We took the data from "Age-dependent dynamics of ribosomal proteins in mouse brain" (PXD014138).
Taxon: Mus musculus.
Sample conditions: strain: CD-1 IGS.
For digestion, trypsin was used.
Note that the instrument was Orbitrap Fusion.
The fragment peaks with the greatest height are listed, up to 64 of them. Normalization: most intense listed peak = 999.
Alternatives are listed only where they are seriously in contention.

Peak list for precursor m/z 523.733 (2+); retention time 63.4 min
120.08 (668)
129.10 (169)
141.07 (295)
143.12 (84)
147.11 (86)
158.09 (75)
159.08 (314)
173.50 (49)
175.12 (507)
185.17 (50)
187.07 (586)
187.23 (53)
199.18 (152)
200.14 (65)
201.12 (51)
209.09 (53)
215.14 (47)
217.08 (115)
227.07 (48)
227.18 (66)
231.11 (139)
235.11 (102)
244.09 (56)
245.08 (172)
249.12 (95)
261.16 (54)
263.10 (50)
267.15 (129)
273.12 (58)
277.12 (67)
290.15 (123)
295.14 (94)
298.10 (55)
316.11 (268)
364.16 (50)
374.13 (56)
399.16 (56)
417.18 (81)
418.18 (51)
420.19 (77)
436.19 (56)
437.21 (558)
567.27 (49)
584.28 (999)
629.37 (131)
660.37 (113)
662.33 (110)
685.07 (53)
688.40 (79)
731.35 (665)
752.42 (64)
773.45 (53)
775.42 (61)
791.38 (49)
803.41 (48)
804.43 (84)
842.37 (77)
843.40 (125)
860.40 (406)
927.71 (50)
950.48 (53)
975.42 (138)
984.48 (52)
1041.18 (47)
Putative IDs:
- ADEFFFDR: firm
PTMs: none; Chemical formula: C49H63N11O15; Monoisotopic mass: 1045.4505 Da; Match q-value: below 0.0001; Protein: Voltage-gated potassium channel KCNC1 (Kcnc1, P15388); Taxon: Mus musculus; Neutral mass: 1045.451 Da; Residues the ladder does not order: none
Explained peaks:
- 120.08: immonium F
- 158.09: y1-NH3
- 159.08: a2
- 175.12: y1
- 187.07: b2
- 217.08: internal-DE-CO
- 227.07: internal-DE-H2O
- 235.11: internal-FD-CO
- 245.08: internal-DE
- 249.12: internal-EF-CO
- 263.10: internal-FD
- 267.15: internal-FF-CO
- 273.12: y2-NH3
- 277.12: internal-EF
- 290.15: y2
- 295.14: internal-FF
- 298.10: b3-H2O
- 316.11: b3
- 420.19: y3-NH3
- 437.21: y3
- 584.28: y4
- 731.35: y5
- 860.40: y6
- 975.42: y7